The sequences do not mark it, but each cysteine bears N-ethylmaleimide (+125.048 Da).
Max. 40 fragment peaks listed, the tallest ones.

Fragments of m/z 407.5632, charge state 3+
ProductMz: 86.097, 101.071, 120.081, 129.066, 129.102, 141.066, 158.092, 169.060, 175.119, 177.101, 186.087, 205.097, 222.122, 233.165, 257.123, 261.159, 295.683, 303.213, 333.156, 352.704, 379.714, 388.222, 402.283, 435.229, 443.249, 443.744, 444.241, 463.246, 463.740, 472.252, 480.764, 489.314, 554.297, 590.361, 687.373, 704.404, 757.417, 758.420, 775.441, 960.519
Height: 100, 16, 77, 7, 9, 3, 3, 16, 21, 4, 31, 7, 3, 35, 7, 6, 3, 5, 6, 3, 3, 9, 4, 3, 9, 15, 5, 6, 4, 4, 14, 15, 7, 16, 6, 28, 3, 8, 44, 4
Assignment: IFGQANTSVKR, 99%
PTMs: none
Formula: C53H89N17O16
Calculated mass: 1219.6673 Da
Explained intensity: 90%
Bonds covered: 9 of 10
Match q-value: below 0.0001
Protein's organism: Rattus norvegicus
Observed mass: 1219.668 Da
Order not shown by the fragments: G3-Q4
Identified fragments: [(175.119, "y1 +R"), (303.213, "y2 +K"), (402.283, "y3 +V"), (489.314, "y4 +S"), (590.361, "y5 +T"), (295.683, "y5^2"), (704.404, "y6 +N"), (352.704, "y6^2"), (775.441, "y7 +A"), (388.222, "y7^2"), (960.519, "y9 +GQ"), (480.764, "y9^2"), (554.297, "y10^2 +F"), (261.159, "b2 +IF"), (158.092, "y1-NH3"), (687.373, "y6-NH3"), (758.420, "y7-NH3"), (379.714, "y7-NH3^2"), (443.249, "y8-H2O^2"), (443.744, "y8-NH3^2"), (472.252, "y9-NH3^2"), (233.165, "a2"), (177.101, "internal FG-CO"), (186.087, "internal GQ"), (205.097, "internal FG"), (257.123, "internal GQA"), (333.156, "internal FGQ"), (86.097, "immonium L/I"), (101.071, "immonium Q"), (120.081, "immonium F")]

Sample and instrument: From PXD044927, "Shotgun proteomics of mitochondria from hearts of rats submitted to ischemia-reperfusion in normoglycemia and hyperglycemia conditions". The sample material stems from Rattus norvegicus. Conditions of this sample: material: cardiac mitochondria; treatment: ex vivo ischemia-reperfusion; medium: hyperglycemic Krebs-Henseleit buffer. Digestion: trypsin. Instrument for these spectra: Q Exactive HF.